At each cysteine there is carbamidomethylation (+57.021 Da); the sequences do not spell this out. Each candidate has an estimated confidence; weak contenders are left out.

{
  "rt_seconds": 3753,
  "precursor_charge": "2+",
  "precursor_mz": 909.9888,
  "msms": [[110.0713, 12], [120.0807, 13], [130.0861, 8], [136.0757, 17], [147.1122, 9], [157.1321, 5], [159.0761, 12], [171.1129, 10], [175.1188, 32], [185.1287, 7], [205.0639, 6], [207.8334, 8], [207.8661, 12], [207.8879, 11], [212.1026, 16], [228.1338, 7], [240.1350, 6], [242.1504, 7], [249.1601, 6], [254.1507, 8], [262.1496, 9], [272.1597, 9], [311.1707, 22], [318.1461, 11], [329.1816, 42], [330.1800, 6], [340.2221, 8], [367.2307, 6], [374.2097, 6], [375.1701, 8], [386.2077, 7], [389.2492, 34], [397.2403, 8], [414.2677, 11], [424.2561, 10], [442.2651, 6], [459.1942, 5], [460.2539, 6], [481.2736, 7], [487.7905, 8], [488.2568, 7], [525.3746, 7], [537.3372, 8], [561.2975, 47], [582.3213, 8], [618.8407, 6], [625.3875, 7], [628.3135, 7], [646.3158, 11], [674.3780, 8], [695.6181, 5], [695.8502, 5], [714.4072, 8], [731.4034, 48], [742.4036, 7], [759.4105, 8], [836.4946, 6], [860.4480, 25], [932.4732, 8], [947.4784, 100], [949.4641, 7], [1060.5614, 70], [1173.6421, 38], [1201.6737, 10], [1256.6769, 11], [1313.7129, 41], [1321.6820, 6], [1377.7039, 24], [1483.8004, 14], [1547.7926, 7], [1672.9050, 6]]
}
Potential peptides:
- SAIGLGM(ox)LLSEGIGDTLR (99%)
Formula: C77H135N21O27S
Monoisotopic mass: 1817.9557 Da
Error: +4.0 ppm
Matched intensity: 67%
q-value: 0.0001
Observed mass: 1817.963 Da
Order not shown by the fragments: S1-A2, G6-M7, G14-D15, T16-L17
Peak labels: int AI-CO = 157.13; b2 = 159.08; int IG = 171.11; y1 = 175.12; int AI = 185.13; int GM(ox) = 205.06; int GLG = 228.13; int AIG = 242.15; b3-H2O = 254.15; b3 = 272.16; b4-H2O = 311.17; int LGM(ox) = 318.15; b4 = 329.18; int M(ox)LL = 374.21; int GLGM(ox) = 375.17; y3 = 389.25; a5 = 414.27; b5-H2O = 424.26; b5 = 442.27; b6-H2O = 481.27; y5 = 561.30; b7-CH4SO = 582.32; b7-H2O = 628.31; b7 = 646.32; y6 = 674.38; y7 = 731.40; b8 = 759.41; y8 = 860.45; y9 = 947.48; y10 = 1060.56; y11 = 1173.64; y12-CH4SO = 1256.68; y13 = 1377.70; y15-CH4SO = 1483.80

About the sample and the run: Digest: trypsin. For these measurements the instrument was Q Exactive and fragmentation was done by HCD.